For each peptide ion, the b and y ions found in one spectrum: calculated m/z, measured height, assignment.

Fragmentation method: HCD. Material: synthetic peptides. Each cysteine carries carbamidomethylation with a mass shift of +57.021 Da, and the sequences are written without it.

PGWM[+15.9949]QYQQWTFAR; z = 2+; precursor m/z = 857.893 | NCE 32
mz:155.08 int:18 (b2)
mz:175.12 int:28 (y1)
mz:246.16 int:20 (y2)
mz:341.16 int:42 (b3)
mz:393.22 int:31 (y3)
mz:488.20 int:31 (b4)
mz:494.27 int:49 (y4)
mz:616.25 int:14 (b5)
mz:680.35 int:51 (y5)
mz:687.82 int:2 (y10^2+)
mz:779.32 int:9 (b6)
mz:780.86 int:4 (y11^2+)
mz:808.41 int:56 (y6)
mz:907.38 int:7 (b7)
mz:936.47 int:85 (y7)
mz:1035.44 int:7 (b8)
mz:1099.53 int:100 (y8)
mz:1221.51 int:2 (b9)
mz:1227.59 int:94 (y9)
mz:1374.63 int:22 (y10)
mz:1617.73 int:7 (y12)

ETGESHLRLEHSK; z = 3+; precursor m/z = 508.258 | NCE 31
mz:147.11 int:26 (y1)
mz:231.10 int:10 (b2)
mz:234.14 int:15 (y2)
mz:385.22 int:10 (y6^2+)
mz:441.76 int:15 (y7^2+)
mz:510.29 int:24 (y8^2+)
mz:553.81 int:62 (y9^2+)
mz:618.33 int:18 (y10^2+)
mz:645.32 int:14 (b11^2+)
mz:646.84 int:100 (y11^2+)
mz:688.83 int:23 (b12^2+)
mz:697.36 int:19 (y12^2+)

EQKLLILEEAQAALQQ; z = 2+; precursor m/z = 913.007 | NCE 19
mz:147.08 int:9 (y1)
mz:258.11 int:58 (b2)
mz:275.14 int:100 (y2)
mz:386.20 int:6 (b3)
mz:388.22 int:60 (y3)
mz:459.26 int:24 (y4)
mz:499.29 int:14 (b4)
mz:530.29 int:26 (y5)
mz:612.37 int:36 (b5)
mz:648.36 int:6 (b11^2+)
mz:658.35 int:22 (y6)
mz:683.88 int:13 (b12^2+)
mz:719.40 int:50 (b13^2+)
mz:725.46 int:56 (b6)
mz:729.39 int:19 (y7)
mz:775.94 int:29 (b14^2+)
mz:784.46 int:23 (y14^2+)
mz:838.54 int:32 (b7)
mz:839.97 int:74 (b15^2+)
mz:858.43 int:22 (y8)
mz:967.58 int:28 (b8)
mz:987.47 int:25 (y9)
mz:1096.62 int:17 (b9)
mz:1100.56 int:40 (y10)
mz:1167.66 int:18 (b10)
mz:1213.64 int:12 (y11)
mz:1295.72 int:23 (b11)
mz:1326.73 int:3 (y12)
mz:1366.76 int:24 (b12)
mz:1437.79 int:45 (b13)
mz:1439.81 int:11 (y13)
mz:1550.88 int:45 (b14)
mz:1567.91 int:3 (y14)
mz:1678.94 int:3 (b15)

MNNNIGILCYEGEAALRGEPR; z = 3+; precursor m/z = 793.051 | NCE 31
mz:175.12 int:3 (y1)
mz:246.09 int:9 (b2)
mz:272.17 int:29 (y2)
mz:360.13 int:4 (b3)
mz:435.25 int:1 (y8^2+)
mz:458.24 int:1 (y4)
mz:474.18 int:10 (b4)
mz:528.28 int:6 (y10^2+)
mz:587.26 int:7 (b5)
mz:644.28 int:1 (b6)
mz:674.34 int:4 (y12^2+)
mz:754.35 int:13 (y13^2+)
mz:757.37 int:1 (b7)
mz:810.89 int:30 (y14^2+)
mz:867.44 int:11 (y15^2+)
mz:869.50 int:1 (y8)
mz:895.95 int:100 (y16^2+)
mz:952.49 int:14 (y17^2+)
mz:1009.51 int:8 (y18^2+)
mz:1066.53 int:11 (y19^2+)
mz:1123.55 int:3 (y20^2+)

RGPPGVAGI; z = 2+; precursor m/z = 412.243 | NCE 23
mz:132.10 int:51 (y1)
mz:189.12 int:75 (y2)
mz:260.16 int:23 (y3)
mz:282.67 int:12 (b6^2+)
mz:318.18 int:32 (b7^2+)
mz:346.70 int:9 (b8^2+)
mz:465.26 int:16 (b5)
mz:564.33 int:87 (b6)
mz:635.36 int:100 (b7)
mz:692.38 int:83 (b8)

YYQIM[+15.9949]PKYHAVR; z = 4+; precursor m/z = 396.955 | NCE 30
mz:175.12 int:50 (y1)
mz:241.65 int:5 (y4^2+)
mz:274.19 int:15 (y2)
mz:290.84 int:7 (y7^3+)
mz:323.18 int:6 (y5^2+)
mz:339.85 int:6 (y8^3+)
mz:345.22 int:42 (y3)
mz:387.22 int:16 (y6^2+)
mz:435.75 int:100 (y7^2+)
mz:482.28 int:37 (y4)
mz:509.27 int:39 (y8^2+)
mz:565.81 int:20 (y9^2+)
mz:645.35 int:71 (y5)
mz:773.44 int:21 (y6)
mz:870.49 int:56 (y7)

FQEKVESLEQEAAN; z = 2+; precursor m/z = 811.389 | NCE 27
mz:133.06 int:52 (y1)
mz:204.10 int:53 (y2)
mz:275.14 int:25 (y3)
mz:276.13 int:42 (b2)
mz:404.18 int:15 (y4)
mz:405.18 int:19 (b3)
mz:424.71 int:1 (b7^2+)
mz:481.25 int:3 (b8^2+)
mz:532.24 int:15 (y5)
mz:533.27 int:12 (b4)
mz:545.77 int:17 (b9^2+)
mz:609.80 int:52 (b10^2+)
mz:632.34 int:25 (b5)
mz:661.28 int:8 (y6)
mz:674.33 int:100 (b11^2+)
mz:709.84 int:43 (b12^2+)
mz:737.85 int:1 (y13^2+)
mz:745.36 int:11 (b13^2+)
mz:761.38 int:39 (b6)
mz:774.36 int:2 (y7)
mz:848.41 int:11 (b7)
mz:861.39 int:4 (y8)
mz:961.50 int:28 (b8)
mz:990.44 int:2 (y9)
mz:1089.51 int:2 (y10)
mz:1090.54 int:32 (b9)
mz:1217.60 int:2 (y11)
mz:1218.60 int:15 (b10)
mz:1346.64 int:6 (y12)
mz:1347.64 int:17 (b11)
mz:1418.68 int:14 (b12)
mz:1489.72 int:4 (b13)

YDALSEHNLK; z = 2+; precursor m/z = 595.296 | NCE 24
mz:147.11 int:11 (y1)
mz:260.20 int:5 (y2)
mz:279.10 int:56 (b2)
mz:350.13 int:76 (b3)
mz:364.19 int:4 (y6^2+)
mz:374.24 int:10 (y3)
mz:420.73 int:7 (y7^2+)
mz:456.25 int:91 (y8^2+)
mz:463.22 int:10 (b4)
mz:465.70 int:1 (b8^2+)
mz:511.30 int:16 (y4)
mz:513.76 int:33 (y9^2+)
mz:522.24 int:1 (b9^2+)
mz:550.25 int:3 (b5)
mz:640.34 int:18 (y5)
mz:679.29 int:2 (b6)
mz:727.37 int:100 (y6)
mz:816.35 int:5 (b7)
mz:840.46 int:35 (y7)
mz:911.49 int:42 (y8)
mz:930.40 int:5 (b8)
mz:1026.52 int:15 (y9)
mz:1043.48 int:10 (b9)

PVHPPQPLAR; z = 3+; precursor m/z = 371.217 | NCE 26
mz:175.12 int:20 (y1)
mz:197.13 int:3 (b2)
mz:216.12 int:2 (b4^2+)
mz:228.65 int:17 (y4^2+)
mz:246.16 int:5 (y2)
mz:264.65 int:1 (b5^2+)
mz:328.68 int:34 (b6^2+)
mz:334.19 int:20 (b3)
mz:341.21 int:5 (y6^2+)
mz:359.24 int:7 (y3)
mz:377.21 int:3 (b7^2+)
mz:389.73 int:26 (y7^2+)
mz:431.24 int:8 (b4)
mz:456.29 int:100 (y4)
mz:458.26 int:3 (y8^2+)
mz:507.80 int:3 (y9^2+)
mz:528.29 int:8 (b5)
mz:584.35 int:3 (y5)
mz:656.35 int:8 (b6)
mz:681.40 int:4 (y6)
mz:778.46 int:6 (y7)

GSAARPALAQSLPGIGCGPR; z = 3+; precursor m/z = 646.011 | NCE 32
mz:175.12 int:2 (y1)
mz:216.10 int:2 (b3)
mz:287.14 int:1 (b4)
mz:329.19 int:2 (y3)
mz:330.17 int:3 (y6^2+)
mz:358.68 int:1 (y7^2+)
mz:362.71 int:2 (b8^2+)
mz:398.23 int:6 (b9^2+)
mz:407.21 int:29 (y8^2+)
mz:443.24 int:4 (b5)
mz:462.26 int:4 (b10^2+)
mz:489.22 int:2 (y4)
mz:505.77 int:6 (b11^2+)
mz:546.25 int:10 (y5)
mz:562.31 int:1 (b12^2+)
mz:611.33 int:3 (b7)
mz:659.33 int:3 (y6)
mz:716.35 int:11 (y7)
mz:724.40 int:15 (b16^2+)
mz:724.41 int:15 (b8)
mz:795.45 int:15 (b9)
mz:813.40 int:100 (y8)
mz:923.51 int:3 (b10)
mz:926.49 int:3 (y9)
mz:1010.54 int:9 (b11)
mz:1013.52 int:5 (y10)
mz:1123.62 int:12 (b12)